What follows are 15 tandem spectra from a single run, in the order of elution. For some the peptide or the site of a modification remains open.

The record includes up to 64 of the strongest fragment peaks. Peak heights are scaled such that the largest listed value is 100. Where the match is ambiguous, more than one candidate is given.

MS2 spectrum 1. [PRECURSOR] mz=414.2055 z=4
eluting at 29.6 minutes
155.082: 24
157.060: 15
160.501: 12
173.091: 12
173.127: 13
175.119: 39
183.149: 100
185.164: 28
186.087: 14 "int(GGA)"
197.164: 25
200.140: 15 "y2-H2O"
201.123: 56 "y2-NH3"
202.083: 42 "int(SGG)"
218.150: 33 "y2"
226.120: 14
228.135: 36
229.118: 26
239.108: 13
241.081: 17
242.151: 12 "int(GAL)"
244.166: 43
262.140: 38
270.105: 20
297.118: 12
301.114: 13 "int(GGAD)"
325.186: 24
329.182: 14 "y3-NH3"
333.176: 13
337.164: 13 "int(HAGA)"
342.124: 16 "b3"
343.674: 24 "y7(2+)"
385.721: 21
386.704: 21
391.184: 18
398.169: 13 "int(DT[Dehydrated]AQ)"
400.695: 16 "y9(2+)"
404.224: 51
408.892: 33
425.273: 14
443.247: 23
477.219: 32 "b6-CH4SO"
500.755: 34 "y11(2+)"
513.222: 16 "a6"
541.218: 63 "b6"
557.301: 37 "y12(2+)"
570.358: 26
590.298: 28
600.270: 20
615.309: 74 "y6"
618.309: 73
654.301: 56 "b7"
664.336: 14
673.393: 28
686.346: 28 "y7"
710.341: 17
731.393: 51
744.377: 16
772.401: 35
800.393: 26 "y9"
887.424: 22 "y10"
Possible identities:
1. M[Oxidation]GHAGALISGGADT[Dehydrated]AQAK (very low, 25%)
2. M[Oxidation]GHAGALISGGAD[Dehydrated]TAQAK (very low, 15%)

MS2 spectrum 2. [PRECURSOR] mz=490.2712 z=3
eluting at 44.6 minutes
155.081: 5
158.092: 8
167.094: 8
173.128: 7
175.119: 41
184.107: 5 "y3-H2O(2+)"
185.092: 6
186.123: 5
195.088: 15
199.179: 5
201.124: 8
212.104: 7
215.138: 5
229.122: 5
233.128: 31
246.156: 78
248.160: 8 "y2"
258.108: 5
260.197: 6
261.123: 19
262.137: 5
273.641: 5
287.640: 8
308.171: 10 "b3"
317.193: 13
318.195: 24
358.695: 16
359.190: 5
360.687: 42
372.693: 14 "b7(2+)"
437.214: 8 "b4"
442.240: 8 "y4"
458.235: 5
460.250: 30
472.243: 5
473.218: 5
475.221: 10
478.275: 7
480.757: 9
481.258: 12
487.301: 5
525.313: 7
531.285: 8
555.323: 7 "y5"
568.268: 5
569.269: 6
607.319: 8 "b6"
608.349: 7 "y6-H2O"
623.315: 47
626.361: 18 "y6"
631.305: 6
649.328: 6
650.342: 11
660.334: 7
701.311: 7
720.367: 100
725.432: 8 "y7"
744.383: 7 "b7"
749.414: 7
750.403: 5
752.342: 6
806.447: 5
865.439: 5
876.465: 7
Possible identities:
1. LGHEIGHVALGHTK (high, 90%)
Modifications: none
Calculated monoisotopic mass: 1467.7946 Da
Protein: Peptidase M48, Ste24p (yggG, Q1LJF4)
Stretches of unproven order: L1-H3, I5-G6, G11-H12, T13-K14

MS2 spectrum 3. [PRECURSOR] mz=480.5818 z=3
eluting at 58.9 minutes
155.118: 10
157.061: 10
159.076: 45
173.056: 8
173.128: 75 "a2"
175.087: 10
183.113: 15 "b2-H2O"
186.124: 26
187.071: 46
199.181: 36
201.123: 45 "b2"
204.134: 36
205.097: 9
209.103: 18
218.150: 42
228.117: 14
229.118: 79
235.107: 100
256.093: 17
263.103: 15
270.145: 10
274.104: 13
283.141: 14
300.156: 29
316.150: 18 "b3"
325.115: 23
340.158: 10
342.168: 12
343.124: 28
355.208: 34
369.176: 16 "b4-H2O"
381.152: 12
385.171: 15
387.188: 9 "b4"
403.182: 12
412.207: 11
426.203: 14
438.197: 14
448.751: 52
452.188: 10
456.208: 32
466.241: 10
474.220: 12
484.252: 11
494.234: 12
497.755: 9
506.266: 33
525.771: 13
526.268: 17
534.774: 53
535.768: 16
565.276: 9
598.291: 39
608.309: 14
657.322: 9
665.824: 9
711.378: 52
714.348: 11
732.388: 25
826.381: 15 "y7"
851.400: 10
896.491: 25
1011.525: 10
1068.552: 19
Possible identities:
1. SLDAILGHEEQAR isolated at M+1 (low, 40%)

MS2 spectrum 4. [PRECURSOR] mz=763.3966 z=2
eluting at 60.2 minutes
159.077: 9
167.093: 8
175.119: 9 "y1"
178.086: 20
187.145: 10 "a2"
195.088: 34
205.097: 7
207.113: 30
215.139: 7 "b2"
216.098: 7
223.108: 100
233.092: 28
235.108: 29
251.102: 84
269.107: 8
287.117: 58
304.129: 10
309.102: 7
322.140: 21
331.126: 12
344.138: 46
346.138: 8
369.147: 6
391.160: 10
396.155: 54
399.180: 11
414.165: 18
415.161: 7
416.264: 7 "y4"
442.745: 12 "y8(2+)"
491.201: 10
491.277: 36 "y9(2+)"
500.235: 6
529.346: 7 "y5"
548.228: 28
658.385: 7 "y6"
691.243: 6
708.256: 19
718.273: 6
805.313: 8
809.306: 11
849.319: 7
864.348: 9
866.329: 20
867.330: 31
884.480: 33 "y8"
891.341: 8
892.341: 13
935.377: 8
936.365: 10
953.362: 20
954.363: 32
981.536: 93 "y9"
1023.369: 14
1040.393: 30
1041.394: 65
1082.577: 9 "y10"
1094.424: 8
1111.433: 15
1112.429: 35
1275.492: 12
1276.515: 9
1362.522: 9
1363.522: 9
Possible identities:
1. LTDNTPPEEIVAAR (very high, 99%)
Modifications: none
Calculated monoisotopic mass: 1524.7784 Da
Protein: Dihydroorotase (pyrC, Q1LRD4)
Stretches of unproven order: L1-T2, D3-N4, P7-E8, V11-A13

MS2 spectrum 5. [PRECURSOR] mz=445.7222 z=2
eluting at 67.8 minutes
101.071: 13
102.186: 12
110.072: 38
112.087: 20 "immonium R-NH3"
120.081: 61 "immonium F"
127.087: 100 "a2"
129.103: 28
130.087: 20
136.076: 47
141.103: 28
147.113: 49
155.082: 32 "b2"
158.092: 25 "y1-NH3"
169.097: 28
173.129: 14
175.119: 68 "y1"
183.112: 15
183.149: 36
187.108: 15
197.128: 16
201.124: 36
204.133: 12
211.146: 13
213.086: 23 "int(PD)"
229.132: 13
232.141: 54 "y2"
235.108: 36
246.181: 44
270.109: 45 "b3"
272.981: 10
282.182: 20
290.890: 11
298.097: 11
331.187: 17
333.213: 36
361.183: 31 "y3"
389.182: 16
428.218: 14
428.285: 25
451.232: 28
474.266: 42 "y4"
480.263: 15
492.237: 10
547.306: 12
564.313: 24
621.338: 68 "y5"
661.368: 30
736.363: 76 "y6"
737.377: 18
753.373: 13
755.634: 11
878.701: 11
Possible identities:
1. GPDFIEGR (very high, 99%)
Modifications: none
Calculated monoisotopic mass: 889.4294 Da
Protein: HPr kinase/phosphorylase (hprK, Q1LRP1)
Stretches of unproven order: G1-P2

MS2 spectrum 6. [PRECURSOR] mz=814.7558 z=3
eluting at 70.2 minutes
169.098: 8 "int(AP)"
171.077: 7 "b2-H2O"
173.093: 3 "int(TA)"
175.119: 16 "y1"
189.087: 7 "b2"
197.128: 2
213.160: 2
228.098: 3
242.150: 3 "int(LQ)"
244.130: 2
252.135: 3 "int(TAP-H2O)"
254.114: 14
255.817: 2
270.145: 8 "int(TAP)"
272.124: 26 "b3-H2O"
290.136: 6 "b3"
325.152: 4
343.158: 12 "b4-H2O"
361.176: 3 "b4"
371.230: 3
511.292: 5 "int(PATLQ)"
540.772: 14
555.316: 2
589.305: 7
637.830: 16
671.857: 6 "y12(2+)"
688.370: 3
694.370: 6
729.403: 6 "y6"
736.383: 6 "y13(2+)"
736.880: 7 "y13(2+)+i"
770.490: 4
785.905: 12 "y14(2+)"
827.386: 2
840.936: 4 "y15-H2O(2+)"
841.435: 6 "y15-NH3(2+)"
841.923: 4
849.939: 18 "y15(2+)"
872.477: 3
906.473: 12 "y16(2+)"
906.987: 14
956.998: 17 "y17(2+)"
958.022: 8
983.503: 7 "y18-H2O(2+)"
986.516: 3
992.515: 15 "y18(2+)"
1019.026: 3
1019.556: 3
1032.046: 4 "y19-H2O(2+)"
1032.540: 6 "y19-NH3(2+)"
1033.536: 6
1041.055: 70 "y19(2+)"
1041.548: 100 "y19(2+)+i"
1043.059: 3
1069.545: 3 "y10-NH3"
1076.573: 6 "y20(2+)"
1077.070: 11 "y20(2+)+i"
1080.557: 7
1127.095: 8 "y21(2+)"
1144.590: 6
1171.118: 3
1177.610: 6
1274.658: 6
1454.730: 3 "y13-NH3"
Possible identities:
1. TSTAPATLQVEQQGSGRPWATVR isolated at M+1 (very high, 99%)
Modifications: none
Calculated monoisotopic mass: 2440.2459 Da
Protein: Large extracellular alpha-helicalprotein (Rmet_3531, Q1LHH3)
Stretches of unproven order: T1-S2, Q12-R17, P18-V22

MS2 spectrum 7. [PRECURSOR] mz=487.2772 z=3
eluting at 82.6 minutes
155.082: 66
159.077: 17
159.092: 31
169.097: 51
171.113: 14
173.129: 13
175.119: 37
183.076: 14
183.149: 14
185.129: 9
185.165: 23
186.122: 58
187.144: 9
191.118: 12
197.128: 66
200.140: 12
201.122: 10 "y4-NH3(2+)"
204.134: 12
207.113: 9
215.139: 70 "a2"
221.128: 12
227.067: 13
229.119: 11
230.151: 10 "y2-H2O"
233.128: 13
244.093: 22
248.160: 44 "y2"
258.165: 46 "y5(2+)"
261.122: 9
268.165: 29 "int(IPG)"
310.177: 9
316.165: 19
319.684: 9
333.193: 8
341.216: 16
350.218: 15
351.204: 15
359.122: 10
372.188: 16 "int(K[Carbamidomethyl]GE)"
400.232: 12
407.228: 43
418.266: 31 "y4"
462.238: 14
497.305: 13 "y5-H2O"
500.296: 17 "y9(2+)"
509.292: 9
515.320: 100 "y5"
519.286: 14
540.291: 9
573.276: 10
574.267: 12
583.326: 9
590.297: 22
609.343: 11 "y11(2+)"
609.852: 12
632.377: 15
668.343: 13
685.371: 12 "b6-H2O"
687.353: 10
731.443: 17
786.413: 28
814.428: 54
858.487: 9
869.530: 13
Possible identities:
1. EIAFK[Carbamidomethyl]GEIPGLTK (very low, 35%)

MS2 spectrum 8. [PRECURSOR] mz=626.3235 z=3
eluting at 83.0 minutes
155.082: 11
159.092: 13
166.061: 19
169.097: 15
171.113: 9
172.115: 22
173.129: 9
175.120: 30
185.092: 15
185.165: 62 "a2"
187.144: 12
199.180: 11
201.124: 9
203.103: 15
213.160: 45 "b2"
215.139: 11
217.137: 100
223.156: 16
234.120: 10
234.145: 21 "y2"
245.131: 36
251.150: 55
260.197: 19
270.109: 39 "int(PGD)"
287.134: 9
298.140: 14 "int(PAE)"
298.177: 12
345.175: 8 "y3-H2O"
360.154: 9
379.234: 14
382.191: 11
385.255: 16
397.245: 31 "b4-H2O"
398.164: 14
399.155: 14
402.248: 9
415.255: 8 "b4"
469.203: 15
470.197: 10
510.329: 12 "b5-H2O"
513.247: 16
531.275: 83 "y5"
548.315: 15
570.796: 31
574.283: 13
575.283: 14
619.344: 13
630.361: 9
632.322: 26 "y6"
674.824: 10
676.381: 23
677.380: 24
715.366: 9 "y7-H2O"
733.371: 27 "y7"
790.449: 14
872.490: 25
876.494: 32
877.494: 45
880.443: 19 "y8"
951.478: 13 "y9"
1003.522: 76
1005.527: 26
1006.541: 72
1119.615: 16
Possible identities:
1. IVTTIPGDQ[Deamidated]AFTTPAESK (low, 60%)
2. IVTTIPGDQAFTTPAESK isolated at M+1 (very low, 30%)
Protein: ABC-type transporter, periplasmic component (Rmet_3518, Q1LHI6)

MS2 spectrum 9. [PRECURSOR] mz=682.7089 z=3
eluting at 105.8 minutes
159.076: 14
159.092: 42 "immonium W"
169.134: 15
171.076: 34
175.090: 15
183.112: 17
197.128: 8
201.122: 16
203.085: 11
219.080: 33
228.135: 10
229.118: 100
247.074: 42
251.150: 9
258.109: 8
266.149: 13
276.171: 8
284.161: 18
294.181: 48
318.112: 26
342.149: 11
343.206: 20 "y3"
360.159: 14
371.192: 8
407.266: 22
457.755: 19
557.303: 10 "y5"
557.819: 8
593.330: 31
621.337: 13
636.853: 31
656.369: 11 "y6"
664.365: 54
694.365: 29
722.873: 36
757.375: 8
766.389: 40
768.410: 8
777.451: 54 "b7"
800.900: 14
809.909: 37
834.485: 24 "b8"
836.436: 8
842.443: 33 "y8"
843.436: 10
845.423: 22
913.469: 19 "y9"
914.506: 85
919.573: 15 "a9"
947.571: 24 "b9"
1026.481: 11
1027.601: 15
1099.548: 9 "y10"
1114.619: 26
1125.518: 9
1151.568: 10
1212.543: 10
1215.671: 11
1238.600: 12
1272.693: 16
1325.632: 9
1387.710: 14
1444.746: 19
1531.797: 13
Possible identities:
1. PRPIIAEGIWAGEVVDAPR (high, 90%)
Modifications: none
Calculated monoisotopic mass: 2045.1058 Da
Protein: dITP/XTP pyrophosphatase (yggV, Q1LQ39)
Stretches of unproven order: P1-E7, G12-E13, V15-D16, A17-R19

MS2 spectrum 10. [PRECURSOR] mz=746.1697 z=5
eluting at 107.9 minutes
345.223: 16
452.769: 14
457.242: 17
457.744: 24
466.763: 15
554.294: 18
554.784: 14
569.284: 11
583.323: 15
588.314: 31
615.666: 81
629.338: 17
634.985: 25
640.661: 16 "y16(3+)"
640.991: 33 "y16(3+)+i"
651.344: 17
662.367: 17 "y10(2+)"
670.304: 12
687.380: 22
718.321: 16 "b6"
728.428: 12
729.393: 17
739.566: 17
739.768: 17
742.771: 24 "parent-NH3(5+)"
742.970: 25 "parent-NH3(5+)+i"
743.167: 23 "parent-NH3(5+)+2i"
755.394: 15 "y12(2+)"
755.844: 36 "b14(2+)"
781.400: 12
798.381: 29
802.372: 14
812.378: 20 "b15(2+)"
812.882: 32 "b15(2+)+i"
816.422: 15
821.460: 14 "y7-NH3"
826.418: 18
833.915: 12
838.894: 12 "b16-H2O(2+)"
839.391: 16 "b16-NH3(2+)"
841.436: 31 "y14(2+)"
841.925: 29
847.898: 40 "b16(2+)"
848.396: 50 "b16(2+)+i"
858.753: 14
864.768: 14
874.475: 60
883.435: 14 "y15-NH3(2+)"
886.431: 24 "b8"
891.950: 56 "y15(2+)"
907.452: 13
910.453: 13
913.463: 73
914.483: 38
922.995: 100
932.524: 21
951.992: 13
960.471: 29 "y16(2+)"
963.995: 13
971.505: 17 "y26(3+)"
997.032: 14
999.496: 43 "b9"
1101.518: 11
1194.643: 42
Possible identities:
1. DANNFRPALHDSN[Deamidated]GLAIHTGDGEWLWRPLNNPK (low, 50%)

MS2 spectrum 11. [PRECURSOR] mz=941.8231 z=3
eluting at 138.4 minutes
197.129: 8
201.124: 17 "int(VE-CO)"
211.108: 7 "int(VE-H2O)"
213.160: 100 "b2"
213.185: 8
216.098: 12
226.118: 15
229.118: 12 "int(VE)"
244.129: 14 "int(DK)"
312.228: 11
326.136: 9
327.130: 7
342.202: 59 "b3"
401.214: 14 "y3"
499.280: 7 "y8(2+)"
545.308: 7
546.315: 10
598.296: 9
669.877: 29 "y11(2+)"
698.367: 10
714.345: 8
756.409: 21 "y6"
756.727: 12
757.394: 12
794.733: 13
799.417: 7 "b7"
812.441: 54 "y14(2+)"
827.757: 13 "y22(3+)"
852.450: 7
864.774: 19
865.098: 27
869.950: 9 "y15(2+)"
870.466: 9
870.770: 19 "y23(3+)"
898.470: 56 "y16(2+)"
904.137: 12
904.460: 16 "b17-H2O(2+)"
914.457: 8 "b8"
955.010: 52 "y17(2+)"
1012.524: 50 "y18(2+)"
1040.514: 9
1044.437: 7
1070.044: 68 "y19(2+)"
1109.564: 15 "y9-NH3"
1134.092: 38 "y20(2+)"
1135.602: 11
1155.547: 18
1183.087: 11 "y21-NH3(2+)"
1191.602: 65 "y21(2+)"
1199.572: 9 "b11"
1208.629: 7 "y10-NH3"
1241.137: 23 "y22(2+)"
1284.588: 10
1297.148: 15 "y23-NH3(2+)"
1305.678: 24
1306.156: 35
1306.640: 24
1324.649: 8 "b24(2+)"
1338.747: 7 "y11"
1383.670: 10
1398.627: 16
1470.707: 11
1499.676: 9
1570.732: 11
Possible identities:
1. LVEVDKDDLGDLGDIVEQLAQRPER isolated at M+1 (very high, 99%)
Modifications: none
Calculated monoisotopic mass: 2821.4458 Da
Protein: AAA+ ATPase domain-containing protein (Rmet_3116, Q1LIN8)
Stretches of unproven order: L1-V2, L12-D14, I15-E17, Q18-L19, A20-R22, P23-E24

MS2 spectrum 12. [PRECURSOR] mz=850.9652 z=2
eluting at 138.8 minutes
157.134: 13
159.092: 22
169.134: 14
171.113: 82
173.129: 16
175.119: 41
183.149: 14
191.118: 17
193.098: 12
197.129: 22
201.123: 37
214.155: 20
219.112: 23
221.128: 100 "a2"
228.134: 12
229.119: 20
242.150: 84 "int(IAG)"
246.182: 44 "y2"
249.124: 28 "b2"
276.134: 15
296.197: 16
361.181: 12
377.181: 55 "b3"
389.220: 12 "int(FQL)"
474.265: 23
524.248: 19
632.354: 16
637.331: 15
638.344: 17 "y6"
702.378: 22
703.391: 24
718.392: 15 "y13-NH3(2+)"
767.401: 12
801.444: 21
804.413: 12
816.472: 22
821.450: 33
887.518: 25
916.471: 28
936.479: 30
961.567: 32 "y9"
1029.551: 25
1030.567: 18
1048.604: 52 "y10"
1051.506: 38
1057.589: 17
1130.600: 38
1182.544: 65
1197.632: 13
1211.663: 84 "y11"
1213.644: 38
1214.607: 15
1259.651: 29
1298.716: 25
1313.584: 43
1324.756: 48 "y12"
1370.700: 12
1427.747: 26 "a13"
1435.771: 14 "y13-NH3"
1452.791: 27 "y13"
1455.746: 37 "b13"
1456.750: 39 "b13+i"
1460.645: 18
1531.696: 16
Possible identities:
1. TFQLYSPLIAGIEVK with a sodium ion in place of a proton (+21.982 Da) (unlocalised) (high, 90%)
Protein: Large ribosomal subunit protein bL19 (rplS, Q1LQD9)

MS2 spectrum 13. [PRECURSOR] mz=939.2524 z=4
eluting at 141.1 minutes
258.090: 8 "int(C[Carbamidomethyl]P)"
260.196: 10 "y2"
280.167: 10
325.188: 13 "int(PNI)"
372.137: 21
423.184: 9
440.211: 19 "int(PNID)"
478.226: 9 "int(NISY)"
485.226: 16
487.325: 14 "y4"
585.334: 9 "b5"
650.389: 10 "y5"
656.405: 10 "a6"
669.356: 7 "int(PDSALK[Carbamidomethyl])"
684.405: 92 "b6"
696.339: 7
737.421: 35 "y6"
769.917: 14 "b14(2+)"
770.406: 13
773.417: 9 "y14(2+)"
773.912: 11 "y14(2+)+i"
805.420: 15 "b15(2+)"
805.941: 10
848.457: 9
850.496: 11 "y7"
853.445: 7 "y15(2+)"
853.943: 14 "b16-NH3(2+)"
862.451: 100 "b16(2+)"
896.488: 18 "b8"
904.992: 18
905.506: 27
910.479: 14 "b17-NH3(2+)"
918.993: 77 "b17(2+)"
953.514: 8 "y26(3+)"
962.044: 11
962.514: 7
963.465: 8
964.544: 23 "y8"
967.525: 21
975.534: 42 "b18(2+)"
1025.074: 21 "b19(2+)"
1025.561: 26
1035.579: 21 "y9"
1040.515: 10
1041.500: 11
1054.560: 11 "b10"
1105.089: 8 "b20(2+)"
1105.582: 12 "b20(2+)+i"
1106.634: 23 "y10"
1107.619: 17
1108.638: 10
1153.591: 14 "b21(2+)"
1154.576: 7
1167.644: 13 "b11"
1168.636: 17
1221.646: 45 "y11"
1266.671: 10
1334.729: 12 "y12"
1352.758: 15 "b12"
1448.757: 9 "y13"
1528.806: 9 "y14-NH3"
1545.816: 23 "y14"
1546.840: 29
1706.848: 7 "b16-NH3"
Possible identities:
1. LRDSLVPDSALK[Carbamidomethyl]GEANLLVC[Carbamidomethyl]PNIDAANISYNLLK (moderate, 70%)

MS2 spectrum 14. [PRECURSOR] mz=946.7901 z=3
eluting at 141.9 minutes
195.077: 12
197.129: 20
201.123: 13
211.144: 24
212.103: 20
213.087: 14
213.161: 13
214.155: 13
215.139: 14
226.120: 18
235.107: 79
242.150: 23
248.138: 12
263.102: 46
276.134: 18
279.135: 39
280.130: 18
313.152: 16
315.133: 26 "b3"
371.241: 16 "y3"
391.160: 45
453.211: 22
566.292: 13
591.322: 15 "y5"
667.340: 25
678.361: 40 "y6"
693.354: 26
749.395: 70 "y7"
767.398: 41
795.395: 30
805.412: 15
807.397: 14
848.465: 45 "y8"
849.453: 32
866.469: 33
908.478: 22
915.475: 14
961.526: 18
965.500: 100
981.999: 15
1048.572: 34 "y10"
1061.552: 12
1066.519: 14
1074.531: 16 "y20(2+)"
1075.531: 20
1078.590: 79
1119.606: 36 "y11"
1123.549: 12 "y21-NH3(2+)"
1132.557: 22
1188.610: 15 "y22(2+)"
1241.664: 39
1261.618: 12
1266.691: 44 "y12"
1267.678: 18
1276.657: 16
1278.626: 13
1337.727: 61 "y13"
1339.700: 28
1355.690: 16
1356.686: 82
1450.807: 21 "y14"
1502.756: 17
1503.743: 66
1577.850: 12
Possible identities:
1. GEQM[Oxidation]LDWGMGEHLAFASLVASGYPVR isolated at M+1 (high, 90%)
2. GEQMLDWGM[Oxidation]GEHLAFASLVASGYPVR isolated at M+1 (very low, 5%)
Modifications: oxidation on M4
Calculated monoisotopic mass: 2836.3313 Da
Protein: 2-oxoglutarate dehydrogenase E1 component (sucA, Q1LLP7)
Stretches of unproven order: G1-Q3, L5-D6, W7-H12, S17-L18, G22-Y23, P24-R26

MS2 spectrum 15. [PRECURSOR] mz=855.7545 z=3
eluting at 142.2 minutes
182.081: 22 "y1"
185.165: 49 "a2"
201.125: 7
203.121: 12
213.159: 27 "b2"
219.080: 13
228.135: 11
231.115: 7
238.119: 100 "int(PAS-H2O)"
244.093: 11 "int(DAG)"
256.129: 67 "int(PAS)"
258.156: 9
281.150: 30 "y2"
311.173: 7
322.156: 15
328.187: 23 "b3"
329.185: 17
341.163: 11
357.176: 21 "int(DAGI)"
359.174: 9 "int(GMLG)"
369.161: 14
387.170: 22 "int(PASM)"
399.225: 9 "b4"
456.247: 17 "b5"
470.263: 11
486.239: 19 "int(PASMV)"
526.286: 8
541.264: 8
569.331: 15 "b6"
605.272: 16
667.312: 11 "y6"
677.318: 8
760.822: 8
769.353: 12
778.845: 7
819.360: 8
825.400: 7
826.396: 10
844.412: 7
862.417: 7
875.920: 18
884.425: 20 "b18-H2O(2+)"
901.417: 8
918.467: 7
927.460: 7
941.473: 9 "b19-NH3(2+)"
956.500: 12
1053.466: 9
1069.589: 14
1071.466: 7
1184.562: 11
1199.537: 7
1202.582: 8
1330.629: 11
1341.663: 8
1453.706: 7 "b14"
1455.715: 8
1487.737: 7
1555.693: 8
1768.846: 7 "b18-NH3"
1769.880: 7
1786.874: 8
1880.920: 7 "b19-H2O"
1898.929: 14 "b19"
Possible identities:
1. LVDAGIQGMLGHFNSGTSIPASMVY (high, 90%)
Modifications: none
Calculated monoisotopic mass: 2564.2403 Da
Protein: ABC-type transporter, periplasmic component (Branched-chain amino acid transport) (Rmet_3488, Q1LHL6)
Stretches of unproven order: L1-V2, Q7-N14, S15-I19, P20-M23

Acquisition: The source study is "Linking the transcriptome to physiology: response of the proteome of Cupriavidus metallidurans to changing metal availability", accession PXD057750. Taxonomy: Cupriavidus metallidurans CH34. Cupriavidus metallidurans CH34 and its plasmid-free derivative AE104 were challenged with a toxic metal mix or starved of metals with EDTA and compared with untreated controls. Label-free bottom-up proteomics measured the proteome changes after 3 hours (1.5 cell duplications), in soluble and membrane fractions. Sample details: medium: Tris-buffered mineral salt medium with sodium gluconate. The proteins underwent trypsin digestion. Spectra from Orbitrap Exploris 480, fragmentation method HCD.